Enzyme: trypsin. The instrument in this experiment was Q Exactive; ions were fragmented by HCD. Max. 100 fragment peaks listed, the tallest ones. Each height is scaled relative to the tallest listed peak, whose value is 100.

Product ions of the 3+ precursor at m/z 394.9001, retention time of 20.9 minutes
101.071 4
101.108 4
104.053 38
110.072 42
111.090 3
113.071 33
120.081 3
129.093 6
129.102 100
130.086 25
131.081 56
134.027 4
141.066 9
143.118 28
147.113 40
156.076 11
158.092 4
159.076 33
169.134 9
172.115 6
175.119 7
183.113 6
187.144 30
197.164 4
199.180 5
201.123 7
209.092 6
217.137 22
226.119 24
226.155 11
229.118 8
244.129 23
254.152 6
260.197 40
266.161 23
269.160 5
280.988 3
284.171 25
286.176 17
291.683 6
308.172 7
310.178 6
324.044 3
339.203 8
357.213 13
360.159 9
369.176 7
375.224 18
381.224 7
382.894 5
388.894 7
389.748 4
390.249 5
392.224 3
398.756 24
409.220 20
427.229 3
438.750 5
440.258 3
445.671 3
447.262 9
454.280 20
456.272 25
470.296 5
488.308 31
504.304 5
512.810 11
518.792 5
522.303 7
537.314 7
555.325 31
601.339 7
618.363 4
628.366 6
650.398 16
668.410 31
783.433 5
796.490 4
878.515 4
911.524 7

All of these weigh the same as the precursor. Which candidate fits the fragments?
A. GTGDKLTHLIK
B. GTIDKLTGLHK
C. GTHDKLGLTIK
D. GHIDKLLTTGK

Answer: B

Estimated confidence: 99%
Explained peaks: 101.108 [imm K]; 110.072 [imm H]; 129.102 [y1-H2O]; 130.086 [y1-NH3]; 131.081 [a2]; 141.066 [b2-H2O]; 147.113 [y1]; 159.076 [b2]; 201.123 [internal ID-CO]; 229.118 [internal ID]; 244.129 [internal DK]; 254.152 [b3-H2O]; 266.161 [y2-H2O]; 269.160 [y5-H2O^2]; 284.171 [y2]; 308.172 [internal GLH]; 357.213 [internal IDK]; 369.176 [b4-H2O]; 388.894 [p-H2O^3]; 389.748 [y7-H2O^2]; 398.756 [y7^2]; 409.220 [internal TGLH]; 447.262 [y8-H2O^2]; 454.280 [y4]; 456.272 [y8^2]; 470.296 [internal IDKL]; 512.810 [y9^2]; 518.792 [b10^2]; 537.314 [y5-H2O]; 555.325 [y5]; 628.366 [b6]; 650.398 [y6-H2O]; 668.410 [y6]; 911.524 [y8]